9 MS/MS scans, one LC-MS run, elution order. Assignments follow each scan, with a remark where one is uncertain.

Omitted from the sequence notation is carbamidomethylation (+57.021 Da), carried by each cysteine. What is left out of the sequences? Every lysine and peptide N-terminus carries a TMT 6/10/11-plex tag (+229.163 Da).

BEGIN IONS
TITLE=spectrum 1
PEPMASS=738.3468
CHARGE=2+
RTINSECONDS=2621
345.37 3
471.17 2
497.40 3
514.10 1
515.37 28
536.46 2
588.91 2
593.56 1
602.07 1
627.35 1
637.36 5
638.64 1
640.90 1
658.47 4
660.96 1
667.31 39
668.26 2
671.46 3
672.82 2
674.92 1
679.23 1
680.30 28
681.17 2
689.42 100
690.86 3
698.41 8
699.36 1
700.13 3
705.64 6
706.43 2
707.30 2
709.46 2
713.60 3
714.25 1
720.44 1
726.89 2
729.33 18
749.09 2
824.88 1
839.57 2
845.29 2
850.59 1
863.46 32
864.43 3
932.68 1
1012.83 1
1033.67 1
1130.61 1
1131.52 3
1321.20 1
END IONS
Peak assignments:
m/z 536.46: y2
m/z 637.36: y3
m/z 863.46: y5
m/z 1131.52: y7
m/z 345.37: b1
m/z 839.57: b5
m/z 1033.67: y7-H3PO4
m/z 515.37: b3-H3PO4
m/z 689.42: parent-H3PO4^2
m/z 729.33: parent-H2O^2
m/z 864.43: y5 M+1
Ranking:
#1 DTS[Phospho]PETCK, probability 50%
#2 DT[Phospho]SPETCK, probability 35%
Positional isomers that this scan does not fully resolve.
Source protein: Putative ATP-dependent RNA helicase DHX57 (Dhx57, Q6P5D3)

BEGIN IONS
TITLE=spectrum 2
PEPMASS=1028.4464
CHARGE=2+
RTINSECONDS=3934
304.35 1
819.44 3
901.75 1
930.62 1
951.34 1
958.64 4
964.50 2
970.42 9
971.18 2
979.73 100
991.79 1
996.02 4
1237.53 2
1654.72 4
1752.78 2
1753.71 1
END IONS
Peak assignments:
m/z 304.35: y2
m/z 819.44: y7
m/z 1237.53: b8
m/z 1752.78: b13
m/z 1654.72: b13-H3PO4
m/z 979.73: parent-H3PO4^2
m/z 1753.71: b13 M+1
Ranking:
#1 YYGVS[Phospho]SRDAAEEDER, probability 25%
#2 YYGVSS[Phospho]RDAAEEDER, probability 25%
#3 something else, probability 50%
Positional isomers that this scan does not fully resolve.

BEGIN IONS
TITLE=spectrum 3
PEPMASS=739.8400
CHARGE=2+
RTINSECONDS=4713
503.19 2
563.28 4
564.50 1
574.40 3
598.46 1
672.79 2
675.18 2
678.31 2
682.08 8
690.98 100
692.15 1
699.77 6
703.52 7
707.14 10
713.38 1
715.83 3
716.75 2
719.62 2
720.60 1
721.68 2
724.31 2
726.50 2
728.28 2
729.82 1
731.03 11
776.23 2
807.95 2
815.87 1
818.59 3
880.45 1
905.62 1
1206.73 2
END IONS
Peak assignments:
m/z 574.40: y5
m/z 703.52: y6
m/z 818.59: y7
m/z 776.23: b4
m/z 563.28: b3-H3PO4
m/z 678.31: b4-H3PO4
m/z 1206.73: b9-H3PO4
m/z 690.98: parent-H3PO4^2
m/z 731.03: parent-H2O^2
Ranking:
#1 TYS[Phospho]DEASQLR, probability 70%
#2 T[Phospho]YSDEASQLR, probability 30%
Positional isomers that this scan does not fully resolve.
Source protein: Rab11 family-interacting protein 5 (Rab11fip5, Q8R361)

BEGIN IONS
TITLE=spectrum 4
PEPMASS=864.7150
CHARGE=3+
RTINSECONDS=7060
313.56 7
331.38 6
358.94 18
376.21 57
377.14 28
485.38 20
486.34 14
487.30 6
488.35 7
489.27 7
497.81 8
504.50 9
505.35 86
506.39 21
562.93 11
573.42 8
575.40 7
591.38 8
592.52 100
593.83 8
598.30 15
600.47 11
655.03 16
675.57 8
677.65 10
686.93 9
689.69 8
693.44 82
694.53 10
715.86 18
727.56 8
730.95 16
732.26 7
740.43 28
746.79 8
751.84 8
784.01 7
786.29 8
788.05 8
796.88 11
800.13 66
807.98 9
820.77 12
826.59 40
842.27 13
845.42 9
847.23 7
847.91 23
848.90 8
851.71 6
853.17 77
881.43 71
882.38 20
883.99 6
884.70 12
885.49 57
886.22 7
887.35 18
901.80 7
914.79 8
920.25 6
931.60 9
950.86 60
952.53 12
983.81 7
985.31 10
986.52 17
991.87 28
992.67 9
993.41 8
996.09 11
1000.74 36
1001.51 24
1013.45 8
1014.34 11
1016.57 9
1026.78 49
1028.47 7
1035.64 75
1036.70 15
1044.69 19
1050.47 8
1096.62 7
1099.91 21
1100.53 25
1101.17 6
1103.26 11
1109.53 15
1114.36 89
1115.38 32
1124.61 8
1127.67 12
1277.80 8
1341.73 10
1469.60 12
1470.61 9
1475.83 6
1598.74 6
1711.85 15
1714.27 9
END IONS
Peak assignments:
m/z 376.21: y1
m/z 505.35: y2
m/z 592.52: y3
m/z 693.44: y4
m/z 881.43: y6
m/z 497.81: y7^2
m/z 985.31: b6
m/z 1114.36: b7
m/z 1469.60: b10
m/z 1598.74: b11
m/z 800.13: b11^2
m/z 884.70: b13^2
m/z 950.86: b14^2
m/z 1000.74: b15^2
m/z 1044.69: b16^2
m/z 488.35: y2-NH3
m/z 730.95: y11-H2O^2
m/z 887.35: b6-H3PO4
m/z 991.87: b15-H2O^2
m/z 1035.64: b16-H2O^2
m/z 1099.91: b17-H2O^2
m/z 506.39: y2 M+1
m/z 694.53: y4 M+1
m/z 882.38: y6 M+1
m/z 1115.38: b7 M+1
m/z 1470.61: b10 M+1
Ranking:
#1 ESES[Phospho]DQEPEEEIGMTSEK, probability 55%
#2 ES[Phospho]ESDQEPEEEIGMTSEK, probability 45%
Positional isomers that this scan does not fully resolve.
Source protein: Ankyrin-2 (Ank2, Q8C8R3)

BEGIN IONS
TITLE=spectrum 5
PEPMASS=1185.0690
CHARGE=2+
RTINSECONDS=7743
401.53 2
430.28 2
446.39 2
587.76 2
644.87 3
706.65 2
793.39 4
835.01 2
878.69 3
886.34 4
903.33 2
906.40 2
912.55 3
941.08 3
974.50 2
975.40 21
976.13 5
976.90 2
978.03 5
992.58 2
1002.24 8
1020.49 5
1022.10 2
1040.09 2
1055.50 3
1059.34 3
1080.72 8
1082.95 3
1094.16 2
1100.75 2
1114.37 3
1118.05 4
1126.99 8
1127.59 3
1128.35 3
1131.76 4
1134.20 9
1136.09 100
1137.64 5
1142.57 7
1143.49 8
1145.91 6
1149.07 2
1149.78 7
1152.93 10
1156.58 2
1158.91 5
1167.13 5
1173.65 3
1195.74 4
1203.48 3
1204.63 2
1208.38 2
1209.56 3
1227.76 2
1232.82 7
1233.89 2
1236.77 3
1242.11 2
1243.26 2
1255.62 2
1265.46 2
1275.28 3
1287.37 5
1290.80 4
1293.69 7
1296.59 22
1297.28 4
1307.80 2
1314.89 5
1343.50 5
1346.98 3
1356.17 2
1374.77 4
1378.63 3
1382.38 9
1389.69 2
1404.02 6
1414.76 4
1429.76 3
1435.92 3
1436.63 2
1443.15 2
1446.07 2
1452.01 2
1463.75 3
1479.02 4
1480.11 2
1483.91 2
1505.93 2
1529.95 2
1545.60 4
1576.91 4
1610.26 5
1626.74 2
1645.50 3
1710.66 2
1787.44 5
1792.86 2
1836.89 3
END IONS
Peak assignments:
m/z 793.39: y6
m/z 1296.59: y11
m/z 1463.75: y12
m/z 1836.89: y15
m/z 1374.77: b10
m/z 975.40: b7-H3PO4
m/z 1055.50: b7-H2O
m/z 1209.56: b9-H2O
m/z 1136.09: parent-H3PO4^2
Ranking:
#1 ESSPLYS[Phospho]PGFSDSTSAAK, probability 95%
PTMs: phosphorylation on S7
Chemical formula: C95[13C]8H160N21[15N]2O38P
Mass error: -0.3 ppm
Source protein: Microtubule-associated protein 1B (Map1b, P14873)

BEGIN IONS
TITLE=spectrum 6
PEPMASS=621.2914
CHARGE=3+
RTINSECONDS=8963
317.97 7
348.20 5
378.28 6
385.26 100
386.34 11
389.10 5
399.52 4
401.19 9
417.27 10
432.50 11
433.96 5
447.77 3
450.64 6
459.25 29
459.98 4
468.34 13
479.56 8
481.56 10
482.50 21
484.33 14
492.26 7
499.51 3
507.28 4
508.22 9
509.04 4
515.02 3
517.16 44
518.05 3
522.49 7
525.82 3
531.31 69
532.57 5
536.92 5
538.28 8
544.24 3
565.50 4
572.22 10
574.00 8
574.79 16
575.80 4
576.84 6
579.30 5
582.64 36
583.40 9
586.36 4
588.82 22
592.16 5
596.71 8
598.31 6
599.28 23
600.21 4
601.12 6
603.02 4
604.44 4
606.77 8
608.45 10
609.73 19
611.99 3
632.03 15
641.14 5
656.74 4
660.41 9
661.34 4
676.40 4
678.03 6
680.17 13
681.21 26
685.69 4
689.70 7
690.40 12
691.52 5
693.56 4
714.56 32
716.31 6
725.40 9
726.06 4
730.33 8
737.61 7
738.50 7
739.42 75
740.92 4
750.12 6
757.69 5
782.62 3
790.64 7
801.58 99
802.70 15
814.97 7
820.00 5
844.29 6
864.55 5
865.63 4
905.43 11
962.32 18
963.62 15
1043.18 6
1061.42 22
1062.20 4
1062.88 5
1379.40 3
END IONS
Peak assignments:
m/z 385.26: y3
m/z 484.33: y4
m/z 599.28: y5
m/z 714.56: y6
m/z 801.58: y7
m/z 401.19: y7^2
m/z 479.56: y9^2
m/z 536.92: y10^2
m/z 586.36: y11^2
m/z 905.43: b5
m/z 962.32: b6
m/z 1061.42: b7
m/z 531.31: b7^2
m/z 574.79: b8^2
m/z 739.42: b11^2
m/z 864.55: b6-H3PO4
m/z 963.62: b7-H3PO4
m/z 482.50: b7-H3PO4^2
m/z 525.82: b8-H3PO4^2
m/z 730.33: b11-H2O^2
m/z 588.82: parent-H3PO4^3
m/z 386.34: y3 M+1
m/z 600.21: y5 M+1
m/z 802.70: y7 M+1
Ranking:
#1 MYS[Phospho]VDGVSDDVPIR, probability 98%
PTMs: phosphorylation on S3
Chemical formula: C74[13C]4H126N18[15N]O29PS
Mass error: -0.4 ppm
Source protein: NMDA receptor synaptonuclear signaling and neuronal migration factor (Nsmf, Q99NF2)

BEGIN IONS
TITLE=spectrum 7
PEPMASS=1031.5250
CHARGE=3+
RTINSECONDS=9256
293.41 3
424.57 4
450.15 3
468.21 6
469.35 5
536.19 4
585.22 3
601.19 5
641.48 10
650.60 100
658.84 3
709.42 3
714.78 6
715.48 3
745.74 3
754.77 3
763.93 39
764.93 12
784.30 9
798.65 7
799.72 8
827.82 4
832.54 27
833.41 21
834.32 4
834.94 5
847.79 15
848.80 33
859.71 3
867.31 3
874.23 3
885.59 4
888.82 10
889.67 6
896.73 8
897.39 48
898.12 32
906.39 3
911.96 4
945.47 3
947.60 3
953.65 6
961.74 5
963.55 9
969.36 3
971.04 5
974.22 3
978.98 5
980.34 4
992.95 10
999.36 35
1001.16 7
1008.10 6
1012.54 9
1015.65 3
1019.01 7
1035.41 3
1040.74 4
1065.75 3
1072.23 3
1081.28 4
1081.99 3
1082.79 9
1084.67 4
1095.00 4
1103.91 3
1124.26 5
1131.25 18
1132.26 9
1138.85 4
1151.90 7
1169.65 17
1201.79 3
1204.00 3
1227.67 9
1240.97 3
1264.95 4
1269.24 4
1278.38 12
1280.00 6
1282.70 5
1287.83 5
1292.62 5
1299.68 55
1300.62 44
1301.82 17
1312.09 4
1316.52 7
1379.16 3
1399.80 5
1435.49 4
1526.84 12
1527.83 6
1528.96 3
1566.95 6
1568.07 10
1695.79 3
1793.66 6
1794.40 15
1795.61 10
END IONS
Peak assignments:
m/z 832.54: y5
m/z 947.60: y6
m/z 1299.68: y10
m/z 650.60: y10^2
m/z 1566.95: y13
m/z 784.30: y13^2
m/z 1169.65: b8
m/z 1526.84: b11
m/z 1131.25: b19^2
m/z 1282.70: y10-NH3
m/z 848.80: b14-H3PO4^2
m/z 974.22: b17-H3PO4^2
m/z 888.82: b14-H2O^2 or y15^2
m/z 897.39: b14^2 or b15-H3PO4^2
m/z 999.36: parent-H3PO4^3
m/z 1300.62: y10 M+1
m/z 1527.83: b11 M+1
Ranking:
#1 LTRESGT[Phospho]DFPIPAVPPGTDPETEK, probability 45%
#2 LTRES[Phospho]GTDFPIPAVPPGTDPETEK, probability 25%
#3 LT[Phospho]RESGTDFPIPAVPPGTDPETEK, probability 15%
Positional isomers that this scan does not fully resolve.
Source protein: Septin-4 (Septin4, P28661)

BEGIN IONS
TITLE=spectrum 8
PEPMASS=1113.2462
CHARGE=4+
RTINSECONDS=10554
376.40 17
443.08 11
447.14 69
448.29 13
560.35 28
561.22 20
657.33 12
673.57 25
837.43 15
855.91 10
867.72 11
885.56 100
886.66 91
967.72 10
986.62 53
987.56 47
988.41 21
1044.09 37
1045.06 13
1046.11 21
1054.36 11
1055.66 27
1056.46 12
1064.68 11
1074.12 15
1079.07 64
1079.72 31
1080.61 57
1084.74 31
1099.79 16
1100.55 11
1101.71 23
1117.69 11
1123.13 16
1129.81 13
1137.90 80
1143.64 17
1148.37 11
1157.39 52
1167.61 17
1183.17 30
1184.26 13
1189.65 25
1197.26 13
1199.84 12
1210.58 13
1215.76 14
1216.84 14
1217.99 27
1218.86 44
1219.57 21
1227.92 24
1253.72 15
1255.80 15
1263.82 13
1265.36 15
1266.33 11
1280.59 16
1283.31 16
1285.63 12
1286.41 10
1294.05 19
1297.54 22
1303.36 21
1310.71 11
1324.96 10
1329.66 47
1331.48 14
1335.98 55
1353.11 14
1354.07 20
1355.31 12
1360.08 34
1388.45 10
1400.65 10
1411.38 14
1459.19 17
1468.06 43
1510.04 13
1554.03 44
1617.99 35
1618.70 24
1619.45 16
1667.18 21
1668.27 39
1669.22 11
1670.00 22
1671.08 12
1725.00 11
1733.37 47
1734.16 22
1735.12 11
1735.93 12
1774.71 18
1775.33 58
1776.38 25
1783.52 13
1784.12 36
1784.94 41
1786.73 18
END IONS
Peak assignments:
m/z 376.40: y1
m/z 447.14: y2
m/z 560.35: y3
m/z 673.57: y4
m/z 885.56: y6
m/z 986.62: y7
m/z 1117.69: y8
m/z 1216.84: y9
m/z 1468.06: b23^2
m/z 1667.18: b27^2
m/z 1783.52: b29^2
m/z 1310.71: b21-H3PO4^2
m/z 1354.07: b22-H3PO4^2
m/z 1617.99: b26^2 or b27-H3PO4^2
m/z 448.29: y2 M+1
Ranking:
#1 IDEPNT[Phospho]PYHNM[Oxidation]IGDDEDAYSDSEGNEVMTPDILAK, probability 40%
#2 IDEPNTPYHNM[Oxidation]IGDDEDAYS[Phospho]DSEGNEVMTPDILAK, probability 30%
#3 IDEPNTPYHNM[Oxidation]IGDDEDAYSDS[Phospho]EGNEVMTPDILAK, probability 10%
#4 IDEPNTPYHNM[Oxidation]IGDDEDAY[Phospho]SDSEGNEVMTPDILAK, probability 10%
Positional isomers that this scan does not fully resolve.

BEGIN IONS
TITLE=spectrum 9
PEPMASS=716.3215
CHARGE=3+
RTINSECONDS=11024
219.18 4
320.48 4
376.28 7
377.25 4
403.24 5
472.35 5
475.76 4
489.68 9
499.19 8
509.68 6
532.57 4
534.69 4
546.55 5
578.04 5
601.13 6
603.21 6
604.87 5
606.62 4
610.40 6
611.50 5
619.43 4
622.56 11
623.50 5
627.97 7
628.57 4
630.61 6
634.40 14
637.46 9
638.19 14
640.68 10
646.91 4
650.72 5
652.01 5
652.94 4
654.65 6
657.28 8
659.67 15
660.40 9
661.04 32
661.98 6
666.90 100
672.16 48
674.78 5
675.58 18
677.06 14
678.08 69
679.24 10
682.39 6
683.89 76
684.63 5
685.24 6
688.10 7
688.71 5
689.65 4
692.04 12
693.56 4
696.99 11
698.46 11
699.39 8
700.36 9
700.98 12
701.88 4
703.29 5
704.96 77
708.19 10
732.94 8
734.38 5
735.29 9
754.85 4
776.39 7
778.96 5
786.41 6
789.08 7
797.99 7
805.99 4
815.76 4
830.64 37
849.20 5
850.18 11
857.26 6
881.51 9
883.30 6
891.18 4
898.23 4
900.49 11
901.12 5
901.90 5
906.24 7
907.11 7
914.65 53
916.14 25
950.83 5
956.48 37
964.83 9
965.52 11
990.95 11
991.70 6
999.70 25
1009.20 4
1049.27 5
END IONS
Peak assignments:
m/z 219.18: y2
m/z 786.41: y7
m/z 659.67: y12^2
m/z 850.18: b14^2
m/z 914.65: b15^2
m/z 964.83: b16^2
m/z 881.51: y8-H2O
m/z 638.19: b4-H2O
m/z 672.16: b11-H2O^2
m/z 700.98: b12-H3PO4^2
m/z 916.14: b16-H3PO4^2
m/z 999.70: b17-H2O^2
m/z 683.89: parent-H3PO4^3
Ranking:
#1 S[Phospho]ATSSSPGS[Phospho]PIHSLETSL, probability 25%
#2 SATS[Phospho]SSPGS[Phospho]PIHSLETSL, probability 20%
#3 SATSSS[Phospho]PGS[Phospho]PIHSLETSL, probability 10%
#4 SATSS[Phospho]SPGS[Phospho]PIHSLETSL, probability 5%
#5 something else, probability 40%
Positional isomers that this scan does not fully resolve.

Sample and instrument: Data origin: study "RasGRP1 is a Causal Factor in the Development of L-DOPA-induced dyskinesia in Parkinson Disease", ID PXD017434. Source organism: Mus musculus. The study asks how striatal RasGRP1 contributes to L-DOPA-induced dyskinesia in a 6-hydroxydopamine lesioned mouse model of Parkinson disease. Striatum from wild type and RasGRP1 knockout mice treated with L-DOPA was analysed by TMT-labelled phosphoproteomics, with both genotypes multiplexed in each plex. Striatum lysed in RIPA, acetone precipitated, reduced/alkylated, trypsin digested, TMT labelled and pooled; phosphopeptides enriched with Fe-NTA; nanoLC on PepMap C18 (240 min gradient), Orbitrap Fusion SPS-MS3. Conditions of this sample: material: striatum; treatment: L-DOPA; extract: phosphopeptide enrichment (Fe-NTA). Proteins were cut into peptides with trypsin. Acquisition details: instrument Orbitrap Fusion, fragmentation CID. Fragment masses are of low resolution, good to about 0.5 m/z.